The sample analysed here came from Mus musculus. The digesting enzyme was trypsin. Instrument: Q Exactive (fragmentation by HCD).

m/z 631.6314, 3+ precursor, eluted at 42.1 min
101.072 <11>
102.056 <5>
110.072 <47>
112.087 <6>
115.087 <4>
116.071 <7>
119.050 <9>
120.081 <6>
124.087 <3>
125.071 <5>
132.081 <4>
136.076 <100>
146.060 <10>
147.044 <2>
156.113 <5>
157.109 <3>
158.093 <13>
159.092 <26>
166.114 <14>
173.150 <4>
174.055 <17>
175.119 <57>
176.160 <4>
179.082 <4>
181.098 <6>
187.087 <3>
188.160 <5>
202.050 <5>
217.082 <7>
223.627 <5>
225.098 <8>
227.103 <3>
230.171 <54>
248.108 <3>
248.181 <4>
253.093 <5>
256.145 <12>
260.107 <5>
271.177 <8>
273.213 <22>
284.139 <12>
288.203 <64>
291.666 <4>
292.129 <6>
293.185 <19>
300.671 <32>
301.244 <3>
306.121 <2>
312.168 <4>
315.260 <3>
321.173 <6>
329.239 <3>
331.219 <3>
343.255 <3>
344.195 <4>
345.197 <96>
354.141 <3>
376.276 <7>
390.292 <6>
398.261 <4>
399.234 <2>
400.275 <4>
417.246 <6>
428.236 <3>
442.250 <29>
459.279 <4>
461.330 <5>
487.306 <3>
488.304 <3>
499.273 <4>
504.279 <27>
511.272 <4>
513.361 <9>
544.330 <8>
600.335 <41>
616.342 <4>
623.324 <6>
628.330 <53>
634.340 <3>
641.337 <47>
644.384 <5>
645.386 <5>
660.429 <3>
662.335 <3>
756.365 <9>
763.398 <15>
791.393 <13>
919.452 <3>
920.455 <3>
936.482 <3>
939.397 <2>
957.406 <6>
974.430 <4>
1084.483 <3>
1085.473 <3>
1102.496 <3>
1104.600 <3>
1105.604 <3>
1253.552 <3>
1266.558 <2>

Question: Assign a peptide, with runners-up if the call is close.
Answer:
* [TMT6plex]-DPWYQW[Dioxidation]DHSELR, strong

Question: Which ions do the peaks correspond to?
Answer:
175.12: y1
288.20: y2
417.25: y3
504.28: y4
641.34: y5
321.17: y5++
756.37: y6
974.43: y7
1102.50: y8
345.20: b1
442.25: b2
628.33: b3
791.39: b4
919.45: b5
157.11: y1-H2O
158.09: y1-NH3
271.18: y2-NH3
399.23: y3-H2O
623.32: y5-H2O
312.17: y5-H2O++
957.41: y7-NH3
1084.48: y8-H2O
1085.47: y8-NH3
600.34: a3
763.40: a4
217.08: internal SE
225.10: internal HS
253.09: internal DH
256.15: internal PW-CO
284.14: internal PW
292.13: internal YQ
354.14: internal HSE
101.07: Q immonium
102.06: E immonium
110.07: H immonium
112.09: R-NH3 immonium
136.08: Y immonium
159.09: W immonium
230.17: whole tag
920.46: b5 M+1

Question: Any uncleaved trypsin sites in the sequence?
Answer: Missed sites: 0.

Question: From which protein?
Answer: NADH dehydrogenase [ubiquinone] 1 beta subcomplex subunit 8, mitochondrial (Ndufb8, Q9D6J5), residues 87 to 98 (other genes whose proteins hold it: 1).

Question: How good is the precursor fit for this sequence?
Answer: With a calculated m/z of 631.6303, the error comes to +1.7 ppm.

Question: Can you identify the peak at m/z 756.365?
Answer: mz=756.365; ion=y6; description=the last 6 residues (DHSELR), charge 1+